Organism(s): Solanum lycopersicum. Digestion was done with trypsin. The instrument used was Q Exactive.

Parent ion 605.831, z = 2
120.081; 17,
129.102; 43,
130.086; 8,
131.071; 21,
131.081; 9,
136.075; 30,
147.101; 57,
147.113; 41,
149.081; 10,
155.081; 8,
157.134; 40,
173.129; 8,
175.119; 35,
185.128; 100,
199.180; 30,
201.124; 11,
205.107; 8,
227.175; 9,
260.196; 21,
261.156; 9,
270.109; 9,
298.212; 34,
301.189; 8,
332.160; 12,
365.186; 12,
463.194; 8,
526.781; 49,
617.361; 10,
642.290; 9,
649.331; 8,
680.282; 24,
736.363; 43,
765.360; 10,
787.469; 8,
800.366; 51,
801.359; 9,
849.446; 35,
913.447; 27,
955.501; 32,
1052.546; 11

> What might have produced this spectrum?
IAILSANYM[Oxidation]AK
Probability: 99%
Could also be: none close

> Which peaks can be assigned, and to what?
y1 (147.113), y3 (365.186), y5 (642.290), y7 (800.366), y8 (913.447), b2 (185.128), b3 (298.212), y1-H2O (129.102), y1-NH3 (130.086), y2-NH3 (201.124), y3-CH4SO (301.189), y6-CH4SO (649.331), y7-CH4SO (736.363), y8-CH4SO (849.446), a2 (157.134), immonium Y (136.075)

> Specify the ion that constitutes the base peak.
Peak m/z 185.128 -> b2: the first 2 residues (IA), charge 1+.

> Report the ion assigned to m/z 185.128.
mz=185.128; ion=b2; description=the first 2 residues (IA), charge 1+

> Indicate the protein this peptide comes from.
Glycine cleavage system P protein (LOC101260070, A0A3Q7HQA3), residues 853 to 863.